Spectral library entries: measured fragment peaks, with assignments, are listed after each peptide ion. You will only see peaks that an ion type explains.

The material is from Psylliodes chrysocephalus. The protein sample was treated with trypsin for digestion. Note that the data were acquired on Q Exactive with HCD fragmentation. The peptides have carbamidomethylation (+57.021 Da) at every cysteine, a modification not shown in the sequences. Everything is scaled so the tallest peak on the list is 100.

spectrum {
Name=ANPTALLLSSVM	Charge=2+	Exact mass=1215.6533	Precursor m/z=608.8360
#	mass/charge	abundance	label
1	794.479	18	b8+
2	681.391	44	b7+
3	664.367	16	b7-NH3+
4	568.307	24	b6+
5	551.283	15	b6-NH3+
6	536.276	6	y5+
7	455.223	8	b5+
8	438.200	4	b5-NH3+
9	437.215	15	b5-H2O+
10	387.224	7	int. LSSV
11	383.230	26	int. PTAL
12	366.177	3	b4-H2O+
13	298.211	6	int. ALL
14	274.140	11	int. SSV
15	270.145	13	int. PTA
16	256.130	22	int. SSV-H2O
17	252.134	15	int. PTA-H2O
18	249.127	31	y2+
19	186.087	40	b2+
20	169.061	18	b2-NH3+
21	150.058	67	y1+
22	104.053	12	M immonium
23	86.097	100	L/I immonium
}
Match probability: 0.99

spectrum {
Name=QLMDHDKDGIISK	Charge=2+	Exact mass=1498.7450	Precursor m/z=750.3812
#	mass/charge	abundance	label
1	1266.624	2	b11+
2	1258.603	7	y11+
3	1249.591	9	b11-NH3+
4	1248.595	2	b11-H2O+
5	1153.549	2	b10+
6	1136.507	5	b10-NH3+
7	1135.512	3	b10-H2O+
8	1127.558	6	y10+
9	1012.542	7	y9+
10	875.478	3	y8+
11	851.376	2	b7-NH3+
12	760.456	3	y7+
13	741.869	100	precursor-NH3++
14	741.377	38	precursor-H2O++
15	723.281	2	b6-NH3+
16	686.360	13	y12++
17	632.357	2	y6+
18	629.813	7	y11++
19	625.298	3	b11-NH3++
20	624.807	6	b11-H2O++
21	608.251	2	b5-NH3+
22	568.764	2	b10-NH3++
23	568.267	2	b10-H2O++
24	517.334	10	y5+
25	506.776	10	y9++
26	470.205	3	b4-H2O+
27	347.230	11	y3+
28	242.150	10	b2+
29	234.145	32	y2+
30	224.139	3	b2-H2O+
31	216.134	7	y2-H2O+
32	214.155	13	a2+
33	201.124	13	int. IS
34	183.113	2	int. IS-H2O
35	173.128	18	int. IS-CO
36	147.113	13	y1+
37	130.086	6	y1-NH3+
38	129.102	21	y1-H2O+
39	110.072	3	H immonium
}
Match probability: 0.99